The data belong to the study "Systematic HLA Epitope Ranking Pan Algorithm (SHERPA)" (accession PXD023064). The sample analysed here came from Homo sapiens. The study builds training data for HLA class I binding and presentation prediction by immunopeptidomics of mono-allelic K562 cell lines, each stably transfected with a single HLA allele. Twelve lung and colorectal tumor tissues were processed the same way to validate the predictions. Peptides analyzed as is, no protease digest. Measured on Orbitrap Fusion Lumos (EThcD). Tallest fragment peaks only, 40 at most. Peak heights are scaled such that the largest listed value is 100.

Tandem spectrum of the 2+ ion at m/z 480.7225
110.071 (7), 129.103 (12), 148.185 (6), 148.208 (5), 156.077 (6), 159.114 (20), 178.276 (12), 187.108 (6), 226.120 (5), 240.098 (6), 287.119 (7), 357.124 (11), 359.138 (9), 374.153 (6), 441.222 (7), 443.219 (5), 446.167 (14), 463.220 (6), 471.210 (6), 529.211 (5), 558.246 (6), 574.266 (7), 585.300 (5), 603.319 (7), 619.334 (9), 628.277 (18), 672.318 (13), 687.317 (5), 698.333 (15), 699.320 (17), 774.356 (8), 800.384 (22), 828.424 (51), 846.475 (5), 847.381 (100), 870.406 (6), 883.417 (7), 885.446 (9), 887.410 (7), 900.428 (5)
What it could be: {"SVAEISSHM": "90%"}
Modifications: none
Molecular formula: C39H65N11O15S
Error: -8.1 ppm
Bonds covered: 5 of 8
Protein match: Pericentrin (PCNT, O95613)
Location: 1230-1238
Measured neutral mass: 959.430 Da
Order not fixed by the main ion series: S1-V2, A3-E4, I5-S6
Explained peaks:
110.071 7 Imm-H
129.103 12 ?
148.185 6 ?
148.208 5 ?
156.077 6 ?
159.114 20 a2
178.276 12 ?
187.108 6 b2
226.120 5 ?
240.098 6 ?
287.119 7 y2
357.124 11 ?
359.138 9 z3+H
374.153 6 y3
441.222 7 ?
443.219 5 ?
446.167 14 ?
463.220 6 ?
471.210 6 ?
529.211 5 ?
558.246 6 z5
574.266 7 y5
585.300 5 ?
603.319 7 ?
619.334 9 ?
628.277 18 ?
672.318 13 ?
687.317 5 ?
698.333 15 ?
699.320 17 ?
774.356 8 y7
800.384 22 ?
828.424 51 c8
846.475 5 ?
847.381 100 ?
870.406 6 ?
883.417 7 ?
885.446 9 ?
887.410 7 ?
900.428 5 ?